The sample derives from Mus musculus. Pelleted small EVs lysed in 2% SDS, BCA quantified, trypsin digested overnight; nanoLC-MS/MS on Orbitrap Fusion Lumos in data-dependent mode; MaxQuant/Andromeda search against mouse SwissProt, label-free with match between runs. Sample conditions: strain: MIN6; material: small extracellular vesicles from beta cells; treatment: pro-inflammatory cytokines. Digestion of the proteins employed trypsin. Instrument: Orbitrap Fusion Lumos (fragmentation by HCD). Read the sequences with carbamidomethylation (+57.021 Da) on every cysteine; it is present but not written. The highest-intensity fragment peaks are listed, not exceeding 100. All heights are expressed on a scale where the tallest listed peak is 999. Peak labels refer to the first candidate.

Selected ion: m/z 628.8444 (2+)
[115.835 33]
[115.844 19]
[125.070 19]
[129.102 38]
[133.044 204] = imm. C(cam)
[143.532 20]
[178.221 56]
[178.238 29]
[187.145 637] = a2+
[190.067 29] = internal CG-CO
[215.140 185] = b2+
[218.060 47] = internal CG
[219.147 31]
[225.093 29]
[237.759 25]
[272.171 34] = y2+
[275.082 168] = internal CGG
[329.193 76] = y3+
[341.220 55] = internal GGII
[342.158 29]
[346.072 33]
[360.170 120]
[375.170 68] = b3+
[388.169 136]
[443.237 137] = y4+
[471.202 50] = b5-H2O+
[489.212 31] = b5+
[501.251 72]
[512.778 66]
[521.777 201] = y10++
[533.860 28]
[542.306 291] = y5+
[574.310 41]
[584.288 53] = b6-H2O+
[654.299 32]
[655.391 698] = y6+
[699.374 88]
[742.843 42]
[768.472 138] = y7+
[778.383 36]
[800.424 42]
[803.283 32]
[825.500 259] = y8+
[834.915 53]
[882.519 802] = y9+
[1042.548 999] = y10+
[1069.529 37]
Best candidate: TLCGGIIVNGPR - secure
Modified residues: only the fixed ones; Chemical formula: C53H93N17O16S; Monoisotopic mass: 1255.6707 Da; Bond coverage: 9 of 11; Protein match: Guanylate-binding protein 2 (Gbp2, Q9Z0E6); Position in protein: 279-290; Protein's organism: Mus musculus